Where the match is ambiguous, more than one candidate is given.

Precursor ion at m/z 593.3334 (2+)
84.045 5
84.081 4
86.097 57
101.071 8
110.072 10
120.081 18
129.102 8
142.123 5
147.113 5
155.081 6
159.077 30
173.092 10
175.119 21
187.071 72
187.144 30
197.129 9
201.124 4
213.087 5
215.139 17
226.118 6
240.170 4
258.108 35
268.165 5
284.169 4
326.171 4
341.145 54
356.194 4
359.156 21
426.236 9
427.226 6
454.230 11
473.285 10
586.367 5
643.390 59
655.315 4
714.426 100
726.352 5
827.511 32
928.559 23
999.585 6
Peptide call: DAATIAGLNAIR - almost certain
Mods: none
Theoretical neutral mass: 1184.6513 Da
Mass error: +0.8 ppm
Matched intensity: 84%
Cleavages seen: 8 of 11
Neutral mass: 1184.652 Da
Order not shown by the fragments: D1-A2, N9-I11
Peak annotations: 86.10 (immonium L/I); 155.08 (internal-AT-H2O); 159.08 (a2); 173.09 (internal-AT); 175.12 (y1); 187.07 (b2); 187.14 (internal-TI-CO); 197.13 (internal-TI-H2O); 215.14 (internal-TI); 258.11 (b3); 341.15 (b4-H2O); 356.19 (internal-AGLN); 359.16 (b4); 454.23 (b5-H2O); 473.29 (y4); 586.37 (y5); 643.39 (y6); 714.43 (y7); 827.51 (y8); 928.56 (y9); 999.59 (y10)

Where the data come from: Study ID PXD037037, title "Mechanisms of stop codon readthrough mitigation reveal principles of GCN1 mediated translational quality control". Organisms in this study: Caenorhabditis elegans and Homo sapiens. The enzyme used for digestion was trypsin. How were the spectra acquired? On Q Exactive HF, using HCD.